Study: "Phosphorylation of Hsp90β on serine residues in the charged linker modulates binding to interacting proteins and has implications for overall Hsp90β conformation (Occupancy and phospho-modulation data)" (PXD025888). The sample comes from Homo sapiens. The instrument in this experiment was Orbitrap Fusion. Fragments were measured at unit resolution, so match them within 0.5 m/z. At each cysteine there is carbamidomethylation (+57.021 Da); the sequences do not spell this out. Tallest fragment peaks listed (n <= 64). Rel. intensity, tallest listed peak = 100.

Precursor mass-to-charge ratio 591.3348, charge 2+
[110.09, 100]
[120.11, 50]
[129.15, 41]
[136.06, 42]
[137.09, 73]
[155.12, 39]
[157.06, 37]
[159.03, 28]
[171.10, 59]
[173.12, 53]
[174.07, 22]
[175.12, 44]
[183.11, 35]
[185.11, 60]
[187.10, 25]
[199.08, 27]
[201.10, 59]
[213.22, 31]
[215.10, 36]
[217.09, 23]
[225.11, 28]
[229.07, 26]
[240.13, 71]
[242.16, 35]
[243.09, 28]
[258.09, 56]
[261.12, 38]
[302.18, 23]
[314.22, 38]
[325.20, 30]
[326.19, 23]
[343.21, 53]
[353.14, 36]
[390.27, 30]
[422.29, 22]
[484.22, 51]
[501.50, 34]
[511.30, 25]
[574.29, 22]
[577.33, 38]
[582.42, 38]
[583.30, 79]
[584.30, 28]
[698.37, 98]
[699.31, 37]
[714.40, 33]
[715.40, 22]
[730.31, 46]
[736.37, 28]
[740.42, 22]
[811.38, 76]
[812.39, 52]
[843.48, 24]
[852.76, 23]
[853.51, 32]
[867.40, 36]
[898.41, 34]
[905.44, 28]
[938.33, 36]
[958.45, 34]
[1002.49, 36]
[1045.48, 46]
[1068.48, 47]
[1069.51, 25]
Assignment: IGSLIDVNQSK(+8) (confident)
PTMs: a heavy SILAC label on K11
Monoisotopic mass: 1180.6543 Da
Error: +0.6 ppm
Explained intensity: 31%
Cleavages seen: 8 of 10
Measured neutral mass: 1180.655 Da
Residues whose order the peaks leave open: I5-D6, N8-Q9
Ion assignments: 155.12 = y1, 242.16 = y2, 484.22 = y4, 583.30 = y5, 811.38 = y7, 1068.48 = y10, 171.10 = b2, 258.09 = b3, 137.09 = y1-H2O, 225.11 = y2-NH3, 240.13 = b3-H2O, 698.37 = y6 or b7, 582.42 = p-H2O²⁺, 584.30 = y5 iso1, 1069.51 = y10 iso1